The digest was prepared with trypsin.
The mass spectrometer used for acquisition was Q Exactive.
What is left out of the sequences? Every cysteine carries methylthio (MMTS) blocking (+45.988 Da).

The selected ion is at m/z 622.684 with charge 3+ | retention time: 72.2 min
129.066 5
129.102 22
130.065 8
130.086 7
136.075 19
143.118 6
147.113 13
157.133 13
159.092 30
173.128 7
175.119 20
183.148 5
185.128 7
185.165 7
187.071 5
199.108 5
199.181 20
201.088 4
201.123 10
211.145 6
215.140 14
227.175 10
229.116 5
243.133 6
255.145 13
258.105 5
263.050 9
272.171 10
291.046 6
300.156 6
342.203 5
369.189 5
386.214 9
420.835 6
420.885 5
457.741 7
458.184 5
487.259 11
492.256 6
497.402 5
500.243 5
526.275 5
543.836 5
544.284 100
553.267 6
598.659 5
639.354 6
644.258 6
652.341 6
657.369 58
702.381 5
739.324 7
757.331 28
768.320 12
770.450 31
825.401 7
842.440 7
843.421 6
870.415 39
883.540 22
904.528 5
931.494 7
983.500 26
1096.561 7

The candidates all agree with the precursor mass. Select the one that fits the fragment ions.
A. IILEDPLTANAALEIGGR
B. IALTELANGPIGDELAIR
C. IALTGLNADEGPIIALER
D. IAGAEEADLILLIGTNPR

D - IAGAEEADLILLIGTNPR.

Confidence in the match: confident
Fragment ions: 129.07 -> int AG, 157.13 -> a2, 175.12 -> y1, 185.13 -> b2, 187.07 -> int AD, 199.18 -> int LI-CO, 201.09 -> int AE, 201.12 -> int DL-CO, 227.18 -> int LI, 229.12 -> int DL, 255.15 -> y2-NH3, 272.17 -> y2, 300.16 -> int ADL, 342.20 -> int DLI, 369.19 -> y3-NH3, 386.21 -> y3, 487.26 -> y4, 526.28 -> y5-H2O, 544.28 -> y5, 553.27 -> b6-H2O, 639.35 -> y6-H2O, 657.37 -> y6, 739.32 -> b8-H2O, 757.33 -> b8, 770.45 -> y7, 870.42 -> b9, 883.54 -> y8, 983.50 -> b10